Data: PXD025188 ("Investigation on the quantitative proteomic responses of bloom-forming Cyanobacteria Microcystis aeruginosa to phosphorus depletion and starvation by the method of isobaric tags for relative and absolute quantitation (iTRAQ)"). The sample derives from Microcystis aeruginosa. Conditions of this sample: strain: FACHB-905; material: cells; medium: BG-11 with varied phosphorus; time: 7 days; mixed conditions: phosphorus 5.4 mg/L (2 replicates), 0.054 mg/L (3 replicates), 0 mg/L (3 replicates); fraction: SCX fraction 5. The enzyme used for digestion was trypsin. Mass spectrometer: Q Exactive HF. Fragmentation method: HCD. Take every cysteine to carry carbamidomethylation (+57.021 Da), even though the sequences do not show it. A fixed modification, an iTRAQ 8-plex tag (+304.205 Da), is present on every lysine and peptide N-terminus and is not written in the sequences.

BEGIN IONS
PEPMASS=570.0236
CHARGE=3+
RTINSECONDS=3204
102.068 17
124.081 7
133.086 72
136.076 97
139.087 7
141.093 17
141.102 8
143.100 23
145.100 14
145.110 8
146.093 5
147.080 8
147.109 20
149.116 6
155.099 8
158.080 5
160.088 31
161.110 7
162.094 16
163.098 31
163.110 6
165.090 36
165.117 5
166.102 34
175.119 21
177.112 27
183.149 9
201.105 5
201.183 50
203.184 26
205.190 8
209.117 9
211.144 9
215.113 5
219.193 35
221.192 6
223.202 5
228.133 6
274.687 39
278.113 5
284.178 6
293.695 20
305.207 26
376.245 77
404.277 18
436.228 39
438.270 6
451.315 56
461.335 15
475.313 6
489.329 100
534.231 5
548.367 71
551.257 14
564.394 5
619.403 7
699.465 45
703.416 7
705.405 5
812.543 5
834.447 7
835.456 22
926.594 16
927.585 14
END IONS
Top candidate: AIPLLNYAPK
Confidence: 99%
Mods: only the fixed ones
Chemical formula: C67[13C]14H134N18[15N]2O19
Calculated monoisotopic mass: 1707.0545 Da
Precursor mass error: -3.2 ppm
Bond coverage: 8 of 9
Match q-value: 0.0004
Source protein: Phycobilisome rod-core linker polypeptide (cpcG, B0JVR3)
Residues: 2-11
Species: Microcystis aeruginosa
Order not shown by the fragments: P3-L4
Peak identities: y1 = 451.315; y2 = 548.367; y2(2+) = 274.687; y3 = 619.403; b1 = 376.245; b2 = 489.329; b4 = 699.465; b5 = 812.543; b6 = 926.594; a2 = 461.335; internal PLLN = 438.270; Y immonium = 136.076